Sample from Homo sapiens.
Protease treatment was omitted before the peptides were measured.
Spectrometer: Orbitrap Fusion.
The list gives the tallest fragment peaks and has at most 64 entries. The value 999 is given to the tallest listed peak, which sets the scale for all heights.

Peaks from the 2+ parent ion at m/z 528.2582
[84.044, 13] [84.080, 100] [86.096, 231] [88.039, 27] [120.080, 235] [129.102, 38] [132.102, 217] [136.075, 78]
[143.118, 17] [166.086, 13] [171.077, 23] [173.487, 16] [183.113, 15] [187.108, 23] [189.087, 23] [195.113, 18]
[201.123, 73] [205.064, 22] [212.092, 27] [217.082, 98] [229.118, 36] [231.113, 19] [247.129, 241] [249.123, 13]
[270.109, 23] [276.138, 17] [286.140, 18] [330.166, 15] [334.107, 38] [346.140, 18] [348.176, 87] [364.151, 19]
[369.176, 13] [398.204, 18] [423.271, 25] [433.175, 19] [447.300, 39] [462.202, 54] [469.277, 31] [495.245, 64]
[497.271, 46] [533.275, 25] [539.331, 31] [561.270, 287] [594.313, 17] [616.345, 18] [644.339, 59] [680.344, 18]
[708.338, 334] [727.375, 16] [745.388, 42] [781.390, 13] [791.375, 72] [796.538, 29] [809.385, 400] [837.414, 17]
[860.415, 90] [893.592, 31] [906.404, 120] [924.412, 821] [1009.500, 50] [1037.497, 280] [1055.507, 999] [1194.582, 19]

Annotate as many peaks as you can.
132.102 is y1+ +L | 247.129 is y2+ +D | 348.176 is y3+ +T | 495.245 is y4+ +F | 594.313 is y5+ +V | 276.138 is b2+ +KM(+15.99) | 462.202 is b4+ +GE | 561.270 is b5+ +V | 708.338 is b6+ +F | 809.385 is b7+ +T | 924.412 is b8+ +D | 229.118 is y2-H2O+ | 330.166 is y3-H2O+ | 398.204 is b4-CH4SO+ | 497.271 is b5-CH4SO+ | 644.339 is b6-CH4SO+ | 745.388 is b7-CH4SO+ | 791.375 is b7-H2O+ | 860.415 is b8-CH4SO+ | 906.404 is b8-H2O+ | 533.275 is a5+ | 680.344 is a6+ | 781.390 is a7+ | 1055.507 is precursor+ | 189.087 is int(TD-CO) | 205.064 is int(M(+15.99)G) | 217.082 is int(TD) | 231.113 is int(FT-H2O) | 249.123 is int(FT) | 286.140 is int(GEV) | 334.107 is int(M(+15.99)GE) | 346.140 is int(FTD-H2O) | 364.151 is int(FTD) | 433.175 is int(M(+15.99)GEV) | 84.044 is immonium E-H2O | 84.080 is immonium K-NH3 | 86.096 is immonium L/I | 88.039 is immonium D | 120.080 is immonium F

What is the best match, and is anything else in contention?
#1 KM(+15.99)GEVFTDL (prob. 0.99)

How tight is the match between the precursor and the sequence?
Error in ppm: +1.3 (calculated m/z 528.2575).

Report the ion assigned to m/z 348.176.
m/z 348.176, ion y3+, the last 3 residues (TDL), charge 1+.

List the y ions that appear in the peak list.
y1, y2, y3, y4 and y5.